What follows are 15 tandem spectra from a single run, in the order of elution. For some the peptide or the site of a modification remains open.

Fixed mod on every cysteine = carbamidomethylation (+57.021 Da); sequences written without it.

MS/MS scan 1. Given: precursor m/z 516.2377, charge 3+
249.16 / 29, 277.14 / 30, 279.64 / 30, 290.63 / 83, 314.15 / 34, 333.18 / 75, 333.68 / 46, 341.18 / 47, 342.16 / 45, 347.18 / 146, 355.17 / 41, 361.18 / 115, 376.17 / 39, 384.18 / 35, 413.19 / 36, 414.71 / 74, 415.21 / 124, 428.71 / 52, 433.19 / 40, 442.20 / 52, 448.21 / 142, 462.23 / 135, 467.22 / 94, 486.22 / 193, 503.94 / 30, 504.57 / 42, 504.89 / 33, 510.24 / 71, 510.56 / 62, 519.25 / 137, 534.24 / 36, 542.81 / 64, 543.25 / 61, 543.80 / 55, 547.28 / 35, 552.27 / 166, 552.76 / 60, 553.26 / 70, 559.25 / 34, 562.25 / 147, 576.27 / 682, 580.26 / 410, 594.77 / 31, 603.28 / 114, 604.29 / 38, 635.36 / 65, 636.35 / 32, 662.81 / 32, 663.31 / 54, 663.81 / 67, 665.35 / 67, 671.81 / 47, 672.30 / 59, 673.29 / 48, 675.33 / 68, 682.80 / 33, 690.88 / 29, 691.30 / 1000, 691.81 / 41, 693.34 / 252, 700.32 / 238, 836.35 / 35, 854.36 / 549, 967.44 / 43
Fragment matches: [(279.64, "y6-H2O²⁺"), (290.63, "b5²⁺"), (342.16, "b3"), (347.18, "b6²⁺"), (361.18, "y3"), (376.17, "HTH internal"), (428.71, "b7²⁺"), (433.19, "GHTH internal"), (448.21, "y12³⁺"), (462.23, "y4"), (467.22, "y13³⁺"), (486.22, "b8²⁺"), (510.24, "precursor-H2O³⁺"), (510.56, "precursor-NH3³⁺"), (519.25, "y5"), (534.24, "b10-H2O²⁺"), (543.25, "b10²⁺"), (552.27, "a5"), (552.76, "y10²⁺"), (559.25, "y6-NH3"), (562.25, "b5-H2O"), (576.27, "y6"), (580.26, "b5"), (594.77, "y11-NH3²⁺"), (603.28, "y11²⁺"), (662.81, "y12-H2O²⁺"), (665.35, "a6"), (671.81, "y12²⁺"), (672.30, "y12²⁺ M+1"), (673.29, "y7-H2O"), (675.33, "b6-H2O"), (691.30, "y7"), (691.81, "y13-NH3²⁺"), (693.34, "b6"), (700.32, "y13²⁺"), (836.35, "y8-H2O"), (854.36, "y8"), (967.44, "y9")]
What it could be:
1. FGHTHLYDGGTGER [75%]
Measured neutral mass: 1545.691 Da

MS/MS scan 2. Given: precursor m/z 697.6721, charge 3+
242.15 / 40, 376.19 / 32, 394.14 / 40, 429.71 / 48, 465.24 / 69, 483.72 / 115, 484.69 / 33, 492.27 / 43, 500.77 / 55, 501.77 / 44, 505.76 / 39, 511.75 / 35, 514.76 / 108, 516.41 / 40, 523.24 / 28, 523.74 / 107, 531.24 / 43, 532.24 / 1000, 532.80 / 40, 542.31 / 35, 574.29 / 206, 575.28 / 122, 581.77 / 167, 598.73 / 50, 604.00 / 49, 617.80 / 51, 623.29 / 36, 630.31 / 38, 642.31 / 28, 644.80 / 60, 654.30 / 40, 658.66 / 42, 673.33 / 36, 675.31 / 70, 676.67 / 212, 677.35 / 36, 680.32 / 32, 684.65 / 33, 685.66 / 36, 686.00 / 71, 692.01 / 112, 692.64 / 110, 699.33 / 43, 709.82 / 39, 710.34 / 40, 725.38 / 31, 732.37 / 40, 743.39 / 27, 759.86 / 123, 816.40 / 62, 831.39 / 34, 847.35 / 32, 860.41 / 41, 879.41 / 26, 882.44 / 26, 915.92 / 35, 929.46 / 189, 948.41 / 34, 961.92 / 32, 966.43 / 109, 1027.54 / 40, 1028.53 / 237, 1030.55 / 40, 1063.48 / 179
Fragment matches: [(376.19, "y4"), (429.71, "b8²⁺"), (483.72, "y10²⁺"), (505.76, "b10-H2O²⁺"), (514.76, "b10²⁺"), (523.24, "y11-H2O²⁺"), (523.74, "y11-NH3²⁺"), (532.24, "y11²⁺"), (574.29, "y6"), (581.77, "y12²⁺"), (680.32, "b13²⁺"), (692.01, "precursor-NH3³⁺"), (725.38, "b7-H2O"), (732.37, "y8"), (743.39, "b7"), (759.86, "y16²⁺"), (879.41, "y9"), (929.46, "b9"), (948.41, "y10-H2O"), (966.43, "y10"), (1028.53, "b10"), (1063.48, "y11")]
What it could be:
1. ITKDDAVN[Deamidated]AVPSM[Oxidation]GTPTGGSR [98%]
Precursor mass error: -0.3 ppm; Intensity explained: 59%; Measured neutral mass: 2089.994 Da

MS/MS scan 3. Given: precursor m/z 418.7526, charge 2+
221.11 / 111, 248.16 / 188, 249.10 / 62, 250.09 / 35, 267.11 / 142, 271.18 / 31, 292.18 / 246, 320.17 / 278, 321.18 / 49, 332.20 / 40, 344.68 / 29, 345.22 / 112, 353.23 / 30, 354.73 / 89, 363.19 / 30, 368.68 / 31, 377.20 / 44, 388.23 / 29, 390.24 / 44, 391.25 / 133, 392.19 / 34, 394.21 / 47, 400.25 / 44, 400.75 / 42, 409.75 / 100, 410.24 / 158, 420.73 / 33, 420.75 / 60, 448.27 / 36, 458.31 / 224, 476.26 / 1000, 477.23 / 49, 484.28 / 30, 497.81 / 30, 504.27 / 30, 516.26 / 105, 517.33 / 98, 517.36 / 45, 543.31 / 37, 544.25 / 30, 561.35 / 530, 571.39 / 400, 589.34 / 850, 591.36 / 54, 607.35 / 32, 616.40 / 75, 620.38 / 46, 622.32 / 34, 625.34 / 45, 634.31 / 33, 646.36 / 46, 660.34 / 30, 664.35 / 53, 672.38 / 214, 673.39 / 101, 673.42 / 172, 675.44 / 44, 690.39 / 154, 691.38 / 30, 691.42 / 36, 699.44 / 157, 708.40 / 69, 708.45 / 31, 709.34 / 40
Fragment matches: [(221.11, "b2"), (248.16, "y2"), (292.18, "a3"), (320.17, "b3"), (400.25, "y4-H2O"), (409.75, "precursor-H2O²⁺"), (410.24, "precursor-NH3²⁺"), (448.27, "a5"), (476.26, "b5"), (517.33, "y5"), (561.35, "a6"), (589.34, "b6"), (616.40, "y6"), (672.38, "b7-H2O"), (673.42, "y7"), (690.39, "b7")]
What it could be:
1. [Delta:H(2)C(2)]-HGVVGLTK [80%]
Measured neutral mass: 835.491 Da

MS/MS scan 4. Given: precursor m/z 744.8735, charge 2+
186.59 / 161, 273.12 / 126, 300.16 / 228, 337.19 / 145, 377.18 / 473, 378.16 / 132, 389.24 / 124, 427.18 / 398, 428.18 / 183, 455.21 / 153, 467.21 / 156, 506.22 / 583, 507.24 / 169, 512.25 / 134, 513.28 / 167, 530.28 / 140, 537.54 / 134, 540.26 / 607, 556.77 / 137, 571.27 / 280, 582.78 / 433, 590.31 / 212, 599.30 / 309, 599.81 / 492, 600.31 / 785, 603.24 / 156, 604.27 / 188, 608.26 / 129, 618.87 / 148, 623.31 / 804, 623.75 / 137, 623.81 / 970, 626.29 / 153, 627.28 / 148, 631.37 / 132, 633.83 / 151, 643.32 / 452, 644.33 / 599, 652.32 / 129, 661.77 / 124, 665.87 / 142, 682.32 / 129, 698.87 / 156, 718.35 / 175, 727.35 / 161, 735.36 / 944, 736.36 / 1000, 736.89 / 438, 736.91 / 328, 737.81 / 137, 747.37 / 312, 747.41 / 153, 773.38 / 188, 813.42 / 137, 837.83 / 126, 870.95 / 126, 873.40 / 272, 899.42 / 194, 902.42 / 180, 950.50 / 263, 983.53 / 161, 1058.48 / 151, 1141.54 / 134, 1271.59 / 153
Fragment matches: [(273.12, "y2-NH3"), (300.16, "b3"), (377.18, "y3"), (506.22, "y4"), (599.81, "b11²⁺"), (600.31, "b11²⁺ M+1"), (603.24, "y5-H2O"), (623.31, "y11²⁺"), (623.81, "y11²⁺ M+1"), (873.40, "y7-NH3"), (1058.48, "y9-NH3")]
What it could be:
1. IEGIANIRDESDR with an M+1 precursor [65%]
Measured neutral mass: 1487.732 Da (M+1 peak)

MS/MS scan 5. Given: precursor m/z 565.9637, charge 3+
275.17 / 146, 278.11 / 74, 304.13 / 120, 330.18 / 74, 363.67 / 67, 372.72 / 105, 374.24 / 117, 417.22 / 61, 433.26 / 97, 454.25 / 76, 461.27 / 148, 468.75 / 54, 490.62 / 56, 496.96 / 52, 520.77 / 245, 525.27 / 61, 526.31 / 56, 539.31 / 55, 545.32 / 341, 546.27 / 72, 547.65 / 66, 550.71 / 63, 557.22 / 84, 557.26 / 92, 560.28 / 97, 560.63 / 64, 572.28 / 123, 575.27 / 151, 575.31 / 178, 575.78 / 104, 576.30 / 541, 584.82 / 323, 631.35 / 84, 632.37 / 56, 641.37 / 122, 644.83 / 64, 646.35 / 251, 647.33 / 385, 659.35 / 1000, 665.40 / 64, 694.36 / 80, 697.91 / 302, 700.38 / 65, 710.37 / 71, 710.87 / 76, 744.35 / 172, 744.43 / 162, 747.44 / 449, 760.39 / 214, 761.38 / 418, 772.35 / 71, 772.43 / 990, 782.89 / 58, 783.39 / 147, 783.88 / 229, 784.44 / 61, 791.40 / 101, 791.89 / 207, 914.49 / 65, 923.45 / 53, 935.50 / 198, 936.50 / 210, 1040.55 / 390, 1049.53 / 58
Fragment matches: [(275.17, "y3"), (278.11, "YN internal"), (330.18, "b5²⁺"), (374.24, "y4"), (433.26, "b3"), (461.27, "y5"), (525.27, "b8²⁺"), (546.27, "YRPE internal"), (560.28, "precursor-NH3³⁺"), (575.27, "y11-NH3²⁺"), (576.30, "y6"), (631.35, "a5"), (647.33, "y7"), (659.35, "b5"), (710.37, "y13²⁺"), (710.87, "y13²⁺ M+1"), (744.35, "y8-NH3"), (744.43, "a6"), (761.38, "y8"), (772.43, "b6"), (782.89, "y14-H2O²⁺"), (783.39, "y14-NH3²⁺"), (783.88, "y14-NH3²⁺ M+1"), (791.89, "y14²⁺"), (935.50, "b7"), (936.50, "b7 M+1"), (1049.53, "b8")]
What it could be:
1. IYRPEIYNAN[Deamidated]SVAGK [95%]
Precursor mass error: +3.8 ppm; Intensity explained: 56%; Measured neutral mass: 1694.869 Da

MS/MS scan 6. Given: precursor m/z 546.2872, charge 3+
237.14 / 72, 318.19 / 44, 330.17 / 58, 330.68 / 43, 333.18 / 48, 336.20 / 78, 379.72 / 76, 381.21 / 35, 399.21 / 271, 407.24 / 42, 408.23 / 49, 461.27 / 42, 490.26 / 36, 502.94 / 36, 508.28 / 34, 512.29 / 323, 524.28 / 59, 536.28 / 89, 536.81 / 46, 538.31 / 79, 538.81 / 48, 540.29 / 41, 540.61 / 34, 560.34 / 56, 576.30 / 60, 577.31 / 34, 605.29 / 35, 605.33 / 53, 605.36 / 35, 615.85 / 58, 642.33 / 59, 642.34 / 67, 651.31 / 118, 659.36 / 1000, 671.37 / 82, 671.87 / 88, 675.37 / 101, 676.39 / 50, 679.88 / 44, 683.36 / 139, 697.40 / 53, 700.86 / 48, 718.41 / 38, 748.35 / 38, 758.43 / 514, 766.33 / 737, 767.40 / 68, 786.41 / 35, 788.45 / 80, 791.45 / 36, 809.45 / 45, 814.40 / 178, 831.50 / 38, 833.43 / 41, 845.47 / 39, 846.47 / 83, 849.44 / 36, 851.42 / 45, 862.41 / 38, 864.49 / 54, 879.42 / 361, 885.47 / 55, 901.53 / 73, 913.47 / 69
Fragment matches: [(333.18, "y3"), (461.27, "y4"), (540.29, "precursor-H2O³⁺"), (540.61, "precursor-NH3³⁺"), (576.30, "y5"), (615.85, "y11²⁺"), (671.37, "y12-NH3²⁺"), (671.87, "y12-NH3²⁺ M+1"), (675.37, "y6"), (679.88, "y12²⁺"), (788.45, "y7"), (901.53, "y8")]
What it could be:
1. N[Deamidated]YQDTILLVDKGEK [50%]
2. NYQDTILLVDKGEK with an M+1 precursor [35%]
The extra dalton could be deamidation or an isotope peak.
Measured neutral mass: 1635.840 Da

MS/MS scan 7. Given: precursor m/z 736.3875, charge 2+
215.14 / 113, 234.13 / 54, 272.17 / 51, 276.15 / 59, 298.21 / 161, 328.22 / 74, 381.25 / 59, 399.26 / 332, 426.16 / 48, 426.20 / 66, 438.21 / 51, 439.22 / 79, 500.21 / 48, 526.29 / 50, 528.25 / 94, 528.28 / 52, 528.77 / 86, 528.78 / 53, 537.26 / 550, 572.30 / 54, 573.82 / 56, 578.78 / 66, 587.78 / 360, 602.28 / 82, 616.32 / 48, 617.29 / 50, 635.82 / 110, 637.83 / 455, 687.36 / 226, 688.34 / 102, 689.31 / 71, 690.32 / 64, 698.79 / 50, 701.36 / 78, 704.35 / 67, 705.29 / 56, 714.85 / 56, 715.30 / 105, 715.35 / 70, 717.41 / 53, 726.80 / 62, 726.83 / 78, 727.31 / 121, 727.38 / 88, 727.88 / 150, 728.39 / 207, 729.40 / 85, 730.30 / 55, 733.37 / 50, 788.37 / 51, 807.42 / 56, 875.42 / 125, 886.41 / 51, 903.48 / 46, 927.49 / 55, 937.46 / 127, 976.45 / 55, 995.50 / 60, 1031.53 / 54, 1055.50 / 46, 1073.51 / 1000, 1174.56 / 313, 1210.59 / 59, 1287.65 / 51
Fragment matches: [(276.15, "y2"), (298.21, "b3"), (381.25, "b4-H2O"), (399.26, "b4"), (439.22, "y3"), (602.28, "y4"), (689.31, "y5"), (788.37, "y6"), (1031.53, "b10")]
What it could be:
1. ALITPDAVSYYEK with an M+2 precursor [80%]
Measured neutral mass: 1470.760 Da (M+2 peak)

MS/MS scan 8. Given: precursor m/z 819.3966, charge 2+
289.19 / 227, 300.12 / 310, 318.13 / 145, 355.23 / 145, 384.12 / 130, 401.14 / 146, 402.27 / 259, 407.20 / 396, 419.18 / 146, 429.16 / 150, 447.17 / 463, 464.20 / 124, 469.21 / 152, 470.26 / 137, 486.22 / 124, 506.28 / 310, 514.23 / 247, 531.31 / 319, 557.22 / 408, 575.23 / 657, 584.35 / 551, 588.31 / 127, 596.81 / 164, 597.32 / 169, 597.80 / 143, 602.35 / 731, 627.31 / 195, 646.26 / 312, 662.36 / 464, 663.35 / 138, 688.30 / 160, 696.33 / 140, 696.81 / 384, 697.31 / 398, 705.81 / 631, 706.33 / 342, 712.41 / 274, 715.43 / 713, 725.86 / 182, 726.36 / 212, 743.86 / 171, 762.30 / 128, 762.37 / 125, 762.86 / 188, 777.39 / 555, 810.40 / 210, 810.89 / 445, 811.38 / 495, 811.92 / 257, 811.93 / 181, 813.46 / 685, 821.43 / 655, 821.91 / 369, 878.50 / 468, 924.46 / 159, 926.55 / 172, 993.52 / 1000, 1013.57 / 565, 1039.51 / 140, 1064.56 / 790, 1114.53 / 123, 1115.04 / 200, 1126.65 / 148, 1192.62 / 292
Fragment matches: [(355.23, "b3"), (407.20, "y3"), (470.26, "b4"), (506.28, "y4"), (588.31, "y5-NH3"), (662.36, "y6"), (696.81, "y12-H2O²⁺"), (697.31, "y12-NH3²⁺"), (705.81, "y12²⁺"), (762.37, "y13²⁺"), (777.39, "y7"), (810.40, "precursor-NH3²⁺"), (924.46, "y8")]
What it could be:
1. ILQDENFDGVVTMR with an M+1 precursor [60%]
2. ILQDEN[Deamidated]FDGVVTMR [25%]
The extra dalton could be deamidation or an isotope peak.
Measured neutral mass: 1636.779 Da (M+1 peak)

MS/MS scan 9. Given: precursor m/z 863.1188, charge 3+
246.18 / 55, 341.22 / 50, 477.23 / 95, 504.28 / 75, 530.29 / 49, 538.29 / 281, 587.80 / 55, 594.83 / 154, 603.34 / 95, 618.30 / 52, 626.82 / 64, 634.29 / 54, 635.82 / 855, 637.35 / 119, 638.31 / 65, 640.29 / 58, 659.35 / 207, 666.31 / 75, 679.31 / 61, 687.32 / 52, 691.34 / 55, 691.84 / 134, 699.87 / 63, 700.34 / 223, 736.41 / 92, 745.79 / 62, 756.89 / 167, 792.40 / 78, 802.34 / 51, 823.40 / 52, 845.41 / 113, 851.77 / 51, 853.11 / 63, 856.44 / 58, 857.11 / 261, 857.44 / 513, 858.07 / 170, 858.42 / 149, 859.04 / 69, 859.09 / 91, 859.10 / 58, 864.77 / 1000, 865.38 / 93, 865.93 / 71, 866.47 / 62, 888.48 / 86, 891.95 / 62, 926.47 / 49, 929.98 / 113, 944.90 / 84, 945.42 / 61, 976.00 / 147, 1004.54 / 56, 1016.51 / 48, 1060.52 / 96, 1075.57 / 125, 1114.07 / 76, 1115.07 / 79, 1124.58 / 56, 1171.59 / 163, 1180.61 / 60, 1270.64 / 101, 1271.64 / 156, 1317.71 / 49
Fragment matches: [(246.18, "y2"), (341.22, "VQL internal"), (530.29, "y9²⁺"), (538.29, "b10²⁺"), (594.83, "b11²⁺"), (626.82, "y11-H2O²⁺"), (634.29, "PNN[Deamidated]HAV internal"), (635.82, "y11²⁺"), (637.35, "y5"), (659.35, "b12²⁺"), (691.34, "y12-H2O²⁺"), (691.84, "y12-NH3²⁺"), (700.34, "y12²⁺"), (736.41, "y6"), (756.89, "y13²⁺"), (792.40, "y14²⁺"), (857.11, "precursor-H2O³⁺"), (857.44, "precursor-NH3³⁺"), (865.93, "y15²⁺"), (926.47, "b17²⁺"), (976.00, "b18²⁺"), (1004.54, "b9"), (1016.51, "y18²⁺"), (1075.57, "b10"), (1114.07, "b20²⁺"), (1171.59, "b21²⁺"), (1180.61, "y21²⁺"), (1270.64, "y11"), (1271.64, "y11 M+1"), (1317.71, "b12")]
What it could be:
1. KVQLSDSVFAIEPNN[Deamidated]HAVYLDVK [50%]
2. KVQLSDSVFAIEPN[Deamidated]NHAVYLDVK [45%]
The doubt is over which residue is modified.
Protein: Large ribosomal subunit protein uL4 (rplD, A0A444VWG9); Measured neutral mass: 2586.335 Da

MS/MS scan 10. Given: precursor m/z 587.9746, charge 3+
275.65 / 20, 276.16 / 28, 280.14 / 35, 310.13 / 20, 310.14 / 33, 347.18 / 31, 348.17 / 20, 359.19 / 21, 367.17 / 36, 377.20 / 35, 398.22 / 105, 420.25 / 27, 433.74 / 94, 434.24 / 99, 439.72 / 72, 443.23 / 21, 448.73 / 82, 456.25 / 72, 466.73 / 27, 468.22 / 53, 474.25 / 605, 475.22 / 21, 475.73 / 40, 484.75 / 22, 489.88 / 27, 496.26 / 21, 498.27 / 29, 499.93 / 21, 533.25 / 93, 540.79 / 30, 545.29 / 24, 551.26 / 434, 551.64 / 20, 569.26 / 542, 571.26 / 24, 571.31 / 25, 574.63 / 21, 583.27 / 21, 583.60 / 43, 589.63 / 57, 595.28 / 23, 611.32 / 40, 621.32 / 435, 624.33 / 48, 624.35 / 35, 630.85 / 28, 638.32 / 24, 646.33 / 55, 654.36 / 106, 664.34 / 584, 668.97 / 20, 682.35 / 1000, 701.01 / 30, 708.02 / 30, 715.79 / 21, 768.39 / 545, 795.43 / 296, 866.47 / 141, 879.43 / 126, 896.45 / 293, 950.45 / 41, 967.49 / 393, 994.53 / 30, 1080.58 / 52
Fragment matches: [(280.14, "b3"), (367.17, "b4"), (398.22, "b8²⁺"), (433.74, "b9²⁺"), (434.24, "b9²⁺ M+1"), (468.22, "b5"), (475.22, "y8-NH3²⁺"), (551.26, "b6-H2O"), (569.26, "b6"), (571.31, "b11²⁺"), (654.36, "a7"), (664.34, "b7-H2O"), (682.35, "b7"), (768.39, "y14-NH3²⁺"), (795.43, "b8"), (866.47, "b9"), (994.53, "b10")]
What it could be:
1. AHASTTIIAQFFPNDK with an M+1 precursor [60%]
Measured neutral mass: 1760.902 Da (M+1 peak)

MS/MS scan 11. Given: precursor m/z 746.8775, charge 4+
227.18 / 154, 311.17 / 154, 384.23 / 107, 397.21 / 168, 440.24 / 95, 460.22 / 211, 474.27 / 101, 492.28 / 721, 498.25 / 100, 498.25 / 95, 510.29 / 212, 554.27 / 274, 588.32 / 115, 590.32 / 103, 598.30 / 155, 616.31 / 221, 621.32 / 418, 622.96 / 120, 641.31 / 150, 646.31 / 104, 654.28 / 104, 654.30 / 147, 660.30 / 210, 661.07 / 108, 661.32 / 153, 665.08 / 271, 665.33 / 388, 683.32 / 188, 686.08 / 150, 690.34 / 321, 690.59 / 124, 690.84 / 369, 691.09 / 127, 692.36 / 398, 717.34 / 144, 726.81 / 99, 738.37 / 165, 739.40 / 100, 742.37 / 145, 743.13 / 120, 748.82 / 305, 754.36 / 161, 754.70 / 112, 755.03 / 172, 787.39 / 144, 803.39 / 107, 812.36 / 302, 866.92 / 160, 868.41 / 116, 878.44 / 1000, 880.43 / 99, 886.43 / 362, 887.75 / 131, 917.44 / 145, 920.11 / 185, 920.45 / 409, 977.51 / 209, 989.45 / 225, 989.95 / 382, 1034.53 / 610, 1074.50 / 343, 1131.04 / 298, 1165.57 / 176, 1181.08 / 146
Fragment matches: [(227.18, "b2"), (397.21, "PAEV internal"), (440.24, "y4"), (510.29, "PAEVI internal"), (554.27, "y5"), (665.08, "y25⁴⁺"), (665.33, "y25⁴⁺ M+1"), (683.32, "y6"), (690.34, "y26⁴⁺"), (690.59, "y26⁴⁺ M+1"), (690.84, "y26⁴⁺ M+2"), (691.09, "y26⁴⁺ M+3"), (742.37, "precursor-H2O⁴⁺"), (754.36, "y21³⁺"), (787.39, "y22³⁺"), (803.39, "y14²⁺"), (812.36, "y7"), (886.43, "y25³⁺"), (920.11, "y26³⁺"), (920.45, "y26³⁺ M+1"), (989.45, "y18²⁺"), (989.95, "y18²⁺ M+1"), (1074.50, "y20²⁺"), (1131.04, "y21²⁺")]
What it could be:
1. LITPAEVIGIN[Deamidated]GAEHVESLDIEENGAHR [85%]
Precursor mass error: -2.6 ppm; Intensity explained: 41%; Protein: Ferredoxin--NADP reductase (NU08_1107, A0A444W374); Measured neutral mass: 2983.481 Da

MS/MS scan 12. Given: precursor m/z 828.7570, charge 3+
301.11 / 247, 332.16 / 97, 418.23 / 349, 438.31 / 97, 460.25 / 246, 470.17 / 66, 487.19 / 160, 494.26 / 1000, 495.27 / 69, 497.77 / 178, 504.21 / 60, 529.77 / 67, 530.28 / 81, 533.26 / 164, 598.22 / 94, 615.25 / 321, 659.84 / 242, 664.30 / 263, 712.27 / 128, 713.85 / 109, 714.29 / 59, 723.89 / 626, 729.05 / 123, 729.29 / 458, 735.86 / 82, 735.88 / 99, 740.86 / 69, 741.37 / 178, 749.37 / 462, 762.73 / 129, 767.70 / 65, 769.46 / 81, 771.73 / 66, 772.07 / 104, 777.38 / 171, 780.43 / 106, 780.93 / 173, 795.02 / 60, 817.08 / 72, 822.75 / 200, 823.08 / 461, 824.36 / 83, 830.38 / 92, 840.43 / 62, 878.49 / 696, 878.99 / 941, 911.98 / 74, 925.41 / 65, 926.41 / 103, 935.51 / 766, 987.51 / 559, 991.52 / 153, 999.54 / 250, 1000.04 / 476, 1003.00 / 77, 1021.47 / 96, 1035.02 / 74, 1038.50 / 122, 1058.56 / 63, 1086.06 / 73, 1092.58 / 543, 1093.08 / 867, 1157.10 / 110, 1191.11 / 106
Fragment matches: [(301.11, "b3"), (332.16, "PYA internal"), (418.23, "y4"), (438.31, "PVIK internal"), (460.25, "KPYA internal"), (470.17, "b4-NH3"), (487.19, "b4"), (494.26, "y9²⁺"), (529.77, "y10²⁺"), (533.26, "y5"), (598.22, "b5-NH3"), (615.25, "b5"), (659.84, "y12²⁺"), (664.30, "y6"), (712.27, "b6-NH3"), (713.85, "b12²⁺"), (723.89, "y13²⁺"), (729.29, "b6"), (740.86, "b13-NH3²⁺"), (749.37, "b13²⁺"), (777.38, "y7"), (780.43, "y14²⁺"), (780.93, "y14²⁺ M+1"), (822.75, "precursor-H2O³⁺"), (823.08, "precursor-NH3³⁺"), (878.49, "y16²⁺"), (878.99, "y16²⁺ M+1"), (925.41, "b8"), (935.51, "y17²⁺"), (987.51, "y9"), (999.54, "y18²⁺"), (1000.04, "y18²⁺ M+1"), (1021.47, "b9-NH3"), (1038.50, "b9"), (1058.56, "y10"), (1092.58, "y19²⁺"), (1093.08, "y19²⁺ M+1")]
What it could be:
1. N[Deamidated]GQWQNPVIKPYAPILMDPSSK [90%]
2. NGQ[Deamidated]WQNPVIKPYAPILMDPSSK [5%]
The doubt is over which residue is modified.
Precursor mass error: -1.1 ppm; Intensity explained: 82%; Measured neutral mass: 2483.249 Da

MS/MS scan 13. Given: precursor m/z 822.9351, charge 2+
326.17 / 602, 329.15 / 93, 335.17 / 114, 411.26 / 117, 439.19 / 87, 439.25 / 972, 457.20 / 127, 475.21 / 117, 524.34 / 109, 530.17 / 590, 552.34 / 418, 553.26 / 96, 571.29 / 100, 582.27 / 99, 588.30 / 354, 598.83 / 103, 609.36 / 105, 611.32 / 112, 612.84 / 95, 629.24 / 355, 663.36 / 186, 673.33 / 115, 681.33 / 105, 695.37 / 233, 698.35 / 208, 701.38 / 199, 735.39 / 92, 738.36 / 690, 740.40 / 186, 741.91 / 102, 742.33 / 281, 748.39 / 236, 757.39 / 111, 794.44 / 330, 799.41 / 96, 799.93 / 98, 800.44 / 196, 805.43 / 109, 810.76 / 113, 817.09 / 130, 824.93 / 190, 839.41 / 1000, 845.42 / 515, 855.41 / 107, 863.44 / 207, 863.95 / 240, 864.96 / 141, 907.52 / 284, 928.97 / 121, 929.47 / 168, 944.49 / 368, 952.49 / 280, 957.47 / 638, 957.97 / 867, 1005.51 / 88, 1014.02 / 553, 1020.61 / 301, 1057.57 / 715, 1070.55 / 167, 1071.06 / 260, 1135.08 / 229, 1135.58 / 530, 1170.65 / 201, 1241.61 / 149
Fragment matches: [(335.17, "y3"), (611.32, "y5"), (681.33, "y6-NH3"), (698.35, "y6"), (845.42, "y7"), (929.47, "b9-NH3"), (944.49, "y8"), (1057.57, "y9")]
What it could be:
1. ASSNQVLVFSYIGMK with an M+1 precursor [80%]
Measured neutral mass: 1643.856 Da (M+1 peak)

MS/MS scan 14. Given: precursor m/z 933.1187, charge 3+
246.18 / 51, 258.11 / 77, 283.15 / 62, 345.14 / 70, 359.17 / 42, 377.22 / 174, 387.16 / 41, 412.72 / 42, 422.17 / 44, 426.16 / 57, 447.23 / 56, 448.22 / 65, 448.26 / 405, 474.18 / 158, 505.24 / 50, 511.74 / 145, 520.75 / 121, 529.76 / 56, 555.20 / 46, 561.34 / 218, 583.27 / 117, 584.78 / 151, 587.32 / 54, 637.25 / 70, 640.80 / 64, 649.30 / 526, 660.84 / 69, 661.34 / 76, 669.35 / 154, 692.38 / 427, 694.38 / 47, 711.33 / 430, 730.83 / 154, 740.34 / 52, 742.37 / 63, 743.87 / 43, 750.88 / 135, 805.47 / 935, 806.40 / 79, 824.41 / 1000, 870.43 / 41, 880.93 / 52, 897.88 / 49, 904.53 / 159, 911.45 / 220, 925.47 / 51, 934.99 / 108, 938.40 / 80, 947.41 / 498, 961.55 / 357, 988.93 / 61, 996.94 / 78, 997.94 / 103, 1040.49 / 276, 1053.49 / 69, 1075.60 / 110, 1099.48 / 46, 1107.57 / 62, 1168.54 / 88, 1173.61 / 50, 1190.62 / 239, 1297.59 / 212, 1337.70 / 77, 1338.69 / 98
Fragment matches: [(246.18, "y2"), (377.22, "y3"), (426.16, "YFD internal"), (448.26, "y4"), (474.18, "SEQE internal"), (555.20, "EYFD internal"), (561.34, "y5"), (660.84, "y12-NH3²⁺"), (669.35, "y12²⁺"), (692.38, "y6"), (711.33, "b7"), (742.37, "y13-NH3²⁺"), (750.88, "y13²⁺"), (805.47, "y7"), (806.40, "b8-H2O"), (824.41, "b8"), (870.43, "y15-H2O²⁺"), (904.53, "y8"), (911.45, "b9"), (961.55, "y9"), (1040.49, "b10"), (1075.60, "y10"), (1168.54, "b11"), (1190.62, "y11"), (1297.59, "b12"), (1337.70, "y12")]
What it could be:
1. TAPQEAP[Oxidation]ISEQEYFDNGVLMIAMVK [40%]
2. TAP[Oxidation]QEAPISEQEYFDNGVLMIAMVK [30%]
The doubt is over which residue is modified.
Measured neutral mass: 2796.334 Da

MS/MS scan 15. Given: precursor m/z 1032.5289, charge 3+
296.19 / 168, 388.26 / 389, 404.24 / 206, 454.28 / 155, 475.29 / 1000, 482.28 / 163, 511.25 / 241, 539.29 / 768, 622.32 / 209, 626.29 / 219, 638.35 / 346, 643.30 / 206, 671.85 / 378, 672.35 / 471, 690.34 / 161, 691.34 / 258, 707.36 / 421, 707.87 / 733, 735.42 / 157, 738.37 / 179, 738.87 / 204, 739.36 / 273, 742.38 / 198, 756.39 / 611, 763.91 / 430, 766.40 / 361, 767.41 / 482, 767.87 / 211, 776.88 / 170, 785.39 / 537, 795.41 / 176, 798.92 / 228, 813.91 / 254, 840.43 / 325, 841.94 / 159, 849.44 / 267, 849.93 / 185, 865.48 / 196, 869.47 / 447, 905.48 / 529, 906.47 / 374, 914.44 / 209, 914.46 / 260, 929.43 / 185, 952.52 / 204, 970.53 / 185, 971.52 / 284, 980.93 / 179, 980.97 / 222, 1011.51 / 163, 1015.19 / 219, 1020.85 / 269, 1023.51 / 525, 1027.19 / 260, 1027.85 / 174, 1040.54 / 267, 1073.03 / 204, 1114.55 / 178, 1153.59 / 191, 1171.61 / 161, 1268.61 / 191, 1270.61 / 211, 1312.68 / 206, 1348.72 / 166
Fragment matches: [(388.26, "y3"), (475.29, "y4"), (511.25, "b6-H2O"), (638.35, "y5"), (643.30, "b7"), (738.37, "b8-H2O"), (739.36, "b8-NH3"), (756.39, "b8"), (766.40, "y6"), (767.41, "y6 M+1"), (865.48, "y7"), (869.47, "b9"), (952.52, "y8"), (1153.59, "y10"), (1312.68, "b13")]
What it could be:
1. ALESAGNILNTLDGALSTAENSSVQYSLQK with an M+1 precursor [90%]
Intensity explained: 29%; Protein: Uncharacterized protein (BB050_04181, A0AAC9D3V8); Measured neutral mass: 3094.565 Da (M+1 peak)

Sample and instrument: The biological material was derived from Flavobacterium sp. F52. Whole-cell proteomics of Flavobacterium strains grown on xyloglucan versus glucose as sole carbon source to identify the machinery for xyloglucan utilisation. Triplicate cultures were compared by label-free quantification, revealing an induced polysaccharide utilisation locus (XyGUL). The sample: material: whole cells; medium: minimal A medium with glucose. The peptides come from proteins digested with trypsin. Which instrument? Orbitrap Fusion.